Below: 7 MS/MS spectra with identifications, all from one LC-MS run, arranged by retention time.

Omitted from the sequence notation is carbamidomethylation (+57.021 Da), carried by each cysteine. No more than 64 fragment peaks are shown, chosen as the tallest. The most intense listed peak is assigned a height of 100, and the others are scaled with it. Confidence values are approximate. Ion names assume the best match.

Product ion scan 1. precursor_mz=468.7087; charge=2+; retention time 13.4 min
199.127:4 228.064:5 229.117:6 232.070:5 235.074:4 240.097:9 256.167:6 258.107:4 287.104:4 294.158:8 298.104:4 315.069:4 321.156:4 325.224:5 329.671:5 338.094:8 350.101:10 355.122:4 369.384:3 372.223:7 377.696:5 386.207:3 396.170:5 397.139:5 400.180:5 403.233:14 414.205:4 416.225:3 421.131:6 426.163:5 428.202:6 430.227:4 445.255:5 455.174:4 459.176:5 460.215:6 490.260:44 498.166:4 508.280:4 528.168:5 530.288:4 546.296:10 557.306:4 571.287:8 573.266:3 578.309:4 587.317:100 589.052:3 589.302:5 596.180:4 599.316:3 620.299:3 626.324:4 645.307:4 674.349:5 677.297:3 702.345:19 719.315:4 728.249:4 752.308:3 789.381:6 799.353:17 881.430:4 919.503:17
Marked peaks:
| m/z | ion |
|---|---|
| 403.233 | y3 |
| 490.260 | y4 |
| 587.317 | y5 |
| 294.158 | y5++ |
| 702.345 | y6 |
| 789.381 | y7 |
| 235.074 | b2 |
| 350.101 | b3 |
| 386.207 | y3-NH3 |
| 229.117 | VE internal |
Top candidate: M[Oxidation]SDPSVER, high, 99%
Mods: oxidation on M1
Monoisotopic mass: 935.4018 Da
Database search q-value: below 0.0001
Protein match: Oligoendopeptidase F (CCNA_03422, A0A0H3CEW3)
Position in protein: 204-211

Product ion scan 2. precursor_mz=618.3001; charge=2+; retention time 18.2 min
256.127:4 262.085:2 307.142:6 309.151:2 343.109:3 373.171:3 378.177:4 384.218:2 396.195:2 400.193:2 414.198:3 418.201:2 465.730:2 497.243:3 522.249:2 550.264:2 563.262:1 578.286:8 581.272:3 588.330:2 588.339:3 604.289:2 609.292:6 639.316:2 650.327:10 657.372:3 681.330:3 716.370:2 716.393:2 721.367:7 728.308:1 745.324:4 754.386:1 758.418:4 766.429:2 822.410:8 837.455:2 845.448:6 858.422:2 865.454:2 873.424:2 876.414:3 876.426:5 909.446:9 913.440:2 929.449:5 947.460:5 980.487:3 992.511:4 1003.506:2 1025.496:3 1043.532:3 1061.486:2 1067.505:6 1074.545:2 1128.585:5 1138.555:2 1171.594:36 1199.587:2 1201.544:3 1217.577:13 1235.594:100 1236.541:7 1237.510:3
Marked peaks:
| m/z | ion |
|---|---|
| 307.142 | y2 |
| 378.177 | y3 |
| 992.511 | y8 |
| 400.193 | b3 |
| 497.243 | b4 |
| 745.324 | b6 |
| 373.171 | b6++ |
| 858.422 | b7 |
| 929.449 | b8 |
| 1043.532 | y9-CH4SO |
| 581.272 | b5-NH3 |
| 681.330 | b6-CH4SO |
| 728.308 | b6-NH3 |
| 865.454 | b8-CH4SO |
| 609.292 | precursor-H2O++ |
Top candidate: QDRPTM[Oxidation]IACK, fairly high, 90%
Mods: oxidation on M6
Monoisotopic mass: 1234.5798 Da
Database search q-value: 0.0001
Protein match: Transketolase (CCNA_03735, A0A0H3CFS6)
Position in protein: 232-241
Likely co-fragmented peptide: CEACQGDGVIK [z=2] - y6 588.330, y7 716.393, y8 876.426, y9 947.460

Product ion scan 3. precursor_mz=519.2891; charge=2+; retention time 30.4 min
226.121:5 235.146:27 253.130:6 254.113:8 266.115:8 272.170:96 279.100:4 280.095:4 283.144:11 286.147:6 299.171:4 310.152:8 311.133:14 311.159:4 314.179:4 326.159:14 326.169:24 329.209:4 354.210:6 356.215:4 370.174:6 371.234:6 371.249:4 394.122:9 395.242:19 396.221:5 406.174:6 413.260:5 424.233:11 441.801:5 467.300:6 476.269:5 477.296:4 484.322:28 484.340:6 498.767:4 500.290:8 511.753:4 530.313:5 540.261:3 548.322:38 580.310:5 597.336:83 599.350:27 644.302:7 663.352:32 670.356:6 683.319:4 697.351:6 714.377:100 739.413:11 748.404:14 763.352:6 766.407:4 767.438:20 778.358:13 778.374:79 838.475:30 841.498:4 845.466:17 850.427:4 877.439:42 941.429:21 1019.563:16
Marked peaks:
| m/z | ion |
|---|---|
| 272.170 | y2 |
| 597.336 | y5 |
| 299.171 | y5++ |
| 767.438 | y7 |
| 838.475 | y8 |
| 766.407 | b8 |
| 370.174 | y3-NH3 |
| 580.310 | y5-NH3 |
| 253.130 | b3-H2O |
| 254.113 | b3-NH3 |
| 310.152 | b4-H2O |
| 311.133 | b4-NH3 |
| 748.404 | b8-H2O |
| 326.169 | PLD internal |
Top candidate: QAAGLPLDPR, high, 99%
Mods: none
Monoisotopic mass: 1036.5665 Da
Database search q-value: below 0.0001
Protein match: Uncharacterized protein (CCNA_00906, A0A0H3C6S5)
Position in protein: 288-297

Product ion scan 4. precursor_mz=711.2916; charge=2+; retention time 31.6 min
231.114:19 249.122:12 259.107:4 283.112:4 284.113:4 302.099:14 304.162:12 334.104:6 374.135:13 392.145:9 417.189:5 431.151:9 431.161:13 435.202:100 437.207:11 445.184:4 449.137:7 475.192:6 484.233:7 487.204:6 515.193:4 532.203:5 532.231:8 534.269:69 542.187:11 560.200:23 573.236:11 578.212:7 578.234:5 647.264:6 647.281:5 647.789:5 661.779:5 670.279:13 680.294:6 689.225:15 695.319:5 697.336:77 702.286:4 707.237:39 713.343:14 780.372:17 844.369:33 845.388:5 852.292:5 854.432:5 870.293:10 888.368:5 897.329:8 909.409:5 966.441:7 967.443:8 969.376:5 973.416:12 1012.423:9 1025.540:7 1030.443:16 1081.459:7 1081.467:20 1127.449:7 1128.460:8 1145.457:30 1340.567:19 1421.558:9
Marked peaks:
| m/z | ion |
|---|---|
| 304.162 | y2 |
| 435.202 | y3 |
| 534.269 | y4 |
| 697.336 | y5 |
| 844.369 | y6 |
| 973.416 | y7 |
| 487.204 | y7++ |
| 1030.443 | y8 |
| 1145.457 | y9 |
| 573.236 | y9++ |
| 392.145 | b3 |
| 578.212 | b5 |
| 417.189 | y3-H2O |
| 780.372 | y6-CH4SO |
| 909.409 | y7-CH4SO |
| 966.441 | y8-CH4SO |
| 1012.423 | y8-H2O |
| 1081.467 | y9-CH4SO |
| 1127.449 | y9-H2O |
| 259.107 | b2-H2O |
| 374.135 | b3-H2O |
| 431.151 | b4-H2O |
| 560.200 | b5-H2O |
| 707.237 | b6-H2O |
| 870.293 | b7-H2O |
| 969.376 | b8-H2O |
| 249.122 | a2 |
| 702.286 | precursor-H2O++ |
| 302.099 | DGE internal |
| 449.137 | DGEM[Oxidation] internal |
| 967.443 | y8-CH4SO iso1 |
| 1128.460 | y9-H2O iso1 |
Top candidate: EFDGEM[Oxidation]YVMER, high, 99%
Mods: oxidation on M6
Monoisotopic mass: 1420.5639 Da
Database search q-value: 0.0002
Protein match: Succinyl-CoA:3-ketoacid-coenzyme A transferase subunit A (CCNA_00206, A0A0H3C5D7)
Position in protein: 137-147

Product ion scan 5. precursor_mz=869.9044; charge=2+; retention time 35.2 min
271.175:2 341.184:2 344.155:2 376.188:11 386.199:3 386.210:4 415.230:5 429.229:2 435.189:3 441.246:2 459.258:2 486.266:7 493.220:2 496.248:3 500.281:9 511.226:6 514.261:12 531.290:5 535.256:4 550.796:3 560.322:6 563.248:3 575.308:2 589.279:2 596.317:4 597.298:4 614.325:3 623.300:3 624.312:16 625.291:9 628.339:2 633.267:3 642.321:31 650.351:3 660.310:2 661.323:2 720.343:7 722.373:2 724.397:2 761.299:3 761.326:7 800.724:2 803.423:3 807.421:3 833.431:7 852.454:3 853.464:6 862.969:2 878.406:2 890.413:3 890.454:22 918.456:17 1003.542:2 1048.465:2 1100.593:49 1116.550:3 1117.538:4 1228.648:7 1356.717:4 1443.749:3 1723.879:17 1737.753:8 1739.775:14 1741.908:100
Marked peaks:
| m/z | ion |
|---|---|
| 500.281 | y4 |
| 660.310 | y5 |
| 1048.465 | y9 |
| 376.188 | b3 |
| 386.199 | y3-NH3 |
Top candidate: FLDVTDGETTCPIDR, fairly high, 90%
Mods: only the fixed ones
Monoisotopic mass: 1737.7880 Da
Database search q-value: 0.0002
Protein match: Thiol-disulfide oxidoreductase (CCNA_02970, A0A0H3CAF4)
Position in protein: 40-54

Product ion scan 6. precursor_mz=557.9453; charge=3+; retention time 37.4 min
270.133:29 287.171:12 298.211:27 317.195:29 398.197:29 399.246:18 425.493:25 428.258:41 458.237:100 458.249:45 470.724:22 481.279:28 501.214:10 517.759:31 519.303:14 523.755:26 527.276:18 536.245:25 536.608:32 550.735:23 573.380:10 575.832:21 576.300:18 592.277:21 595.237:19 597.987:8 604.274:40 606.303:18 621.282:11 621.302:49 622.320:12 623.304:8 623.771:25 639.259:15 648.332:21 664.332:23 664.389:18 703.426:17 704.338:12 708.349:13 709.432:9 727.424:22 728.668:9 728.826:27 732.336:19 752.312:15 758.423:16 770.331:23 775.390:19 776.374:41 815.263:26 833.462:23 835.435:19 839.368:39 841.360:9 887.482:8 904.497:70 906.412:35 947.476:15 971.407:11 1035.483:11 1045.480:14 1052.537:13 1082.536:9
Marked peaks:
| m/z | ion |
|---|---|
| 458.237 | y4 |
| 621.302 | y5 |
| 839.368 | y7 |
| 623.771 | y10++ |
| 573.380 | b5 |
| 833.462 | b7 |
| 904.497 | b8 |
| 604.274 | y5-NH3 |
| 704.338 | y6-CH4SO |
| 906.412 | y8-CH4SO |
| 887.482 | b8-NH3 |
| 517.759 | b9-NH3++ |
Top candidate: KAILFEMAM[Oxidation]YPGER, fairly high, 90%
Mods: oxidation on M9
Monoisotopic mass: 1670.8160 Da
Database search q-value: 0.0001
Protein match: Xaa-pro dipeptidyl-peptidase (CCNA_02237, A0A0H3CBJ5)
Position in protein: 697-710

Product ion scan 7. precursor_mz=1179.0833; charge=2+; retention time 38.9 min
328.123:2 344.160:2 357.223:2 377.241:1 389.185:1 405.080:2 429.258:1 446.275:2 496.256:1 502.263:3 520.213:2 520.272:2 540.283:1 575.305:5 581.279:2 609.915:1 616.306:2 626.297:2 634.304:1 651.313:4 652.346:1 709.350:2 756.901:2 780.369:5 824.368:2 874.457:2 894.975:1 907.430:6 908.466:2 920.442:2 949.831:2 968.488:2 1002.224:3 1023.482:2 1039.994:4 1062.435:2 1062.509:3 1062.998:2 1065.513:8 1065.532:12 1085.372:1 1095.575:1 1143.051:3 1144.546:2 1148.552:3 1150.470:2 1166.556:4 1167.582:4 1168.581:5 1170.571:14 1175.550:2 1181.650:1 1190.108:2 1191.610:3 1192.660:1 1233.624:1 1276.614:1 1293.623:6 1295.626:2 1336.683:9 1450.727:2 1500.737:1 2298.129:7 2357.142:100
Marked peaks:
| m/z | ion |
|---|---|
| 446.275 | y4 |
| 575.305 | y5 |
| 1065.513 | y9 |
| 1166.556 | y10 |
| 1336.683 | y12 |
| 1450.727 | y13 |
| 520.272 | b5 |
| 651.313 | b6 |
| 907.430 | b8 |
| 357.223 | y3-H2O |
| 1148.552 | y10-H2O |
| 389.185 | b4-H2O |
| 502.263 | b5-H2O |
| 1500.737 | b14-H2O |
| 1170.571 | precursor-NH3++ |
| 2357.142 | precursor |
Top candidate: AYATLMQQNGLTPETYEASLR, fairly high, 90%
Mods: none
Monoisotopic mass: 2356.1369 Da
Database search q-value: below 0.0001
Protein match: Parvulin-like PPIase (CCNA_01971, A0A0H3C975)
Position in protein: 143-163

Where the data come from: The specimen is from Caulobacter vibrioides NA1000. Washed cell pellets lysed by pressure disruption with 0.01% SDS; FASP with DTT/iodoacetamide and overnight trypsin digestion; nanoElute C18 25 cm nano-LC coupled to timsTOF Pro, DDA-PASEF, Mascot search. The proteins were cleaved with trypsin. Spectrometer: timsTOF Pro.